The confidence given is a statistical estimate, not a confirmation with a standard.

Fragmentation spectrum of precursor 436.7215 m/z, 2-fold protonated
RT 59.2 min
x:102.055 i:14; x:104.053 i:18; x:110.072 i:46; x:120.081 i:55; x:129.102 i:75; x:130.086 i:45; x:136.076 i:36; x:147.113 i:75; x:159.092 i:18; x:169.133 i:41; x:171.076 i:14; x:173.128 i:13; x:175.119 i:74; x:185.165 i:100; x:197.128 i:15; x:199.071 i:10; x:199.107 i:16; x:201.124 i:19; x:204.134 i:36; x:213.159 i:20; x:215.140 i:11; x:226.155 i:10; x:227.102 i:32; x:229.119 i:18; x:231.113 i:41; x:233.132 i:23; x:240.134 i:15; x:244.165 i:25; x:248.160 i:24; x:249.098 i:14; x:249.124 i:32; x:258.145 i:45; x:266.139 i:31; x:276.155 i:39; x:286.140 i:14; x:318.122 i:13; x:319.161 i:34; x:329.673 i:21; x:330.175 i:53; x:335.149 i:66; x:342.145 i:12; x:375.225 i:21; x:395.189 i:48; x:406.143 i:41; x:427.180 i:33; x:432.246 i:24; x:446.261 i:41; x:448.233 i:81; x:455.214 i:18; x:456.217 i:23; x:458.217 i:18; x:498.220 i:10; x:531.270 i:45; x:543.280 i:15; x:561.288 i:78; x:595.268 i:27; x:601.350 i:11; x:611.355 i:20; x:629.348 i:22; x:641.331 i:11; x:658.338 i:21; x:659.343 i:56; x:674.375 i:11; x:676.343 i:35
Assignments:
147.113 → y1
276.155 → y2
375.225 → y3
446.261 → y4
561.288 → y5
674.375 → y6
199.071 → b2
427.180 → b4
498.220 → b5
129.102 → y1-H2O
130.086 → y1-NH3
258.145 → y2-H2O
543.280 → y5-H2O
171.076 → a2
286.140 → internal DAV
102.055 → immonium E
Shortlist:
1) (pyro)-QSLDAVEK (confidence 99%)
PTMs: cyclisation to pyroglutamate on the N-terminus
Chemical formula: C37H61N9O15
Theoretical neutral mass: 871.4287 Da
Error: -0.3 ppm
Bond coverage: 6 of 7
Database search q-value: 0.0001
From protein: Carnitine O-palmitoyltransferase 1, liver isoform (Cpt1a, P97742)
Protein positions: 406-413
Measured neutral mass: 871.428 Da
Order not shown by the fragments: Q1-S2

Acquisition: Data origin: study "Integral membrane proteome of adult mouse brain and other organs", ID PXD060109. The sample was sourced from Mus musculus. The proteins underwent trypsin digestion.